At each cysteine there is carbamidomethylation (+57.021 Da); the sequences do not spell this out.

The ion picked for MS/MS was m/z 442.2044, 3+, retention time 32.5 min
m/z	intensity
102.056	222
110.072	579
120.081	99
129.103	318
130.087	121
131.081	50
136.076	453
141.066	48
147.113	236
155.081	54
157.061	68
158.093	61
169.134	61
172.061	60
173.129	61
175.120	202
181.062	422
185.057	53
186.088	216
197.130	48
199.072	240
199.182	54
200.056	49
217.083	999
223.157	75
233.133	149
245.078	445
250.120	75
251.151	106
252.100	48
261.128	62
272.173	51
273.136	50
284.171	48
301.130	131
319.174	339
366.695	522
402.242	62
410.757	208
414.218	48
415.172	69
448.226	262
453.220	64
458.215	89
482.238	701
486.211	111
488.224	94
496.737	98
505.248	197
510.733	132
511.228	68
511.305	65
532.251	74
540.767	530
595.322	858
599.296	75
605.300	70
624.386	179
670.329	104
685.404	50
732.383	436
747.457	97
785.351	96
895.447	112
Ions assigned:
175.120 → y1
319.174 → y3
482.238 → y4
595.322 → y5
732.383 → y6
366.695 → y6++
895.447 → y7
448.226 → y7++
505.248 → y8++
540.767 → y9++
245.078 → b2
158.093 → y1-NH3
496.737 → y8-NH3++
532.251 → y9-NH3++
217.083 → a2
186.088 → internal-AN
223.157 → internal-HL-CO
251.151 → internal-HL
273.136 → internal-YH-CO
301.130 → internal-YH
414.218 → internal-YHL
415.172 → internal-NYH
486.211 → internal-ANYH
102.056 → Imm-E
110.072 → Imm-H
136.076 → Imm-Y
Possible sequences:
1. DEANYHLYGSR (99%)
Mods: none
Calculated monoisotopic mass: 1323.5844 Da
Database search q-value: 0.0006
Taxon: Homo sapiens
Observed mass: 1323.591 Da

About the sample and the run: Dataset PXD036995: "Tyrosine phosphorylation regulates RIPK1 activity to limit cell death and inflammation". Biological source: Homo sapiens. The study asks how tyrosine phosphorylation of RIPK1 regulates TNF-induced cell death and inflammation. For the proteomics part, Flag-tagged human RIPK1 was overexpressed in HEK293T cells and immunoprecipitated to identify associated proteins, including candidate kinases, by LC-MS/MS of excised gel bands. Sample details: strain: HEK293T; material: cells; genotype: overexpression of Flag-tagged human RIPK1; treatment: anti-Flag pull-down of Flag-RIPK1; extract: anti-Flag immunoprecipitate, in-gel tryptic digest. Protein cleavage by trypsin. Fragmentation was carried out by HCD, with Orbitrap Fusion as the instrument.